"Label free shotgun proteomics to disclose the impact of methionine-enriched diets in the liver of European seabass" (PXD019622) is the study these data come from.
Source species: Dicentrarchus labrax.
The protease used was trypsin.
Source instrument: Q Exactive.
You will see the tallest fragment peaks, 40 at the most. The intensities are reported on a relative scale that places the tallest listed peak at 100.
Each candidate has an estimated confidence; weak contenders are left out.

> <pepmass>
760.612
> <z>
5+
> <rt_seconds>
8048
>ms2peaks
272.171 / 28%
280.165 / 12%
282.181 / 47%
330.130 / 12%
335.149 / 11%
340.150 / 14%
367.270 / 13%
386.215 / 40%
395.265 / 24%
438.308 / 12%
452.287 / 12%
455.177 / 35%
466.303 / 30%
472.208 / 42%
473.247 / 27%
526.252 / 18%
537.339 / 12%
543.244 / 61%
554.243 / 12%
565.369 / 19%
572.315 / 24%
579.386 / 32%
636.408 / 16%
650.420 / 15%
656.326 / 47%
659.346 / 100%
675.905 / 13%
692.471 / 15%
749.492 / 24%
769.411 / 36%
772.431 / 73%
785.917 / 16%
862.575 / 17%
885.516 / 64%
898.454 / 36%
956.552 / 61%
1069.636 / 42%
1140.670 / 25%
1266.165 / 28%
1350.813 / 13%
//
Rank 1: QIDDVLSVASIKPTVLQVEGHPYLAQVELLAHC(cam)R (0.60)
Precursor neutral mass: 3798.024 Da
Peaks accounted for:
y(4) 543.244
y(5) 656.326
y(7) 898.454
y(6) 769.411
b(4)-NH3 455.177
b(3)-NH3 340.150
int. DDV 330.130
b(5)-NH3 554.243
y(2) 335.149